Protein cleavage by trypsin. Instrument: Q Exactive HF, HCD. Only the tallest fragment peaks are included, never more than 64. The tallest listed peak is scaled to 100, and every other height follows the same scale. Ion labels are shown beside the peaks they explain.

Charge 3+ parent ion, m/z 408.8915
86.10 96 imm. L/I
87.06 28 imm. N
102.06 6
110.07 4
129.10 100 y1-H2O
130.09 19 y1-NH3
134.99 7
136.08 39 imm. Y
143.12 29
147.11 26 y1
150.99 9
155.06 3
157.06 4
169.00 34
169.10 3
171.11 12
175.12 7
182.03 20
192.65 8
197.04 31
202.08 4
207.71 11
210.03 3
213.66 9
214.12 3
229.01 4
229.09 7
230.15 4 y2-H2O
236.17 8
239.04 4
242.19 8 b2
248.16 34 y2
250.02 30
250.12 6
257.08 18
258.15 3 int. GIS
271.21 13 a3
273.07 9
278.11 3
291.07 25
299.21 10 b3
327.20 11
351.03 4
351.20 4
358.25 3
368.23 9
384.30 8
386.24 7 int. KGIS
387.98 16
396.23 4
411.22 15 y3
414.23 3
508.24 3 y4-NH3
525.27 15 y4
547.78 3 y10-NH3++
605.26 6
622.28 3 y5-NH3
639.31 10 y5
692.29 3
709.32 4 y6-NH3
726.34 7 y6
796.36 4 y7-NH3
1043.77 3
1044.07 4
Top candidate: IKGISSNNYTK
Chance of being right: 0.95
Also possible: IKGSISNNYTK 0.05
Modifications: none; Calculated mass: 1223.6510 Da; Error: +1.4 ppm; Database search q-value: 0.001; Order not fixed by the main ion series: I1-K2, I4-S5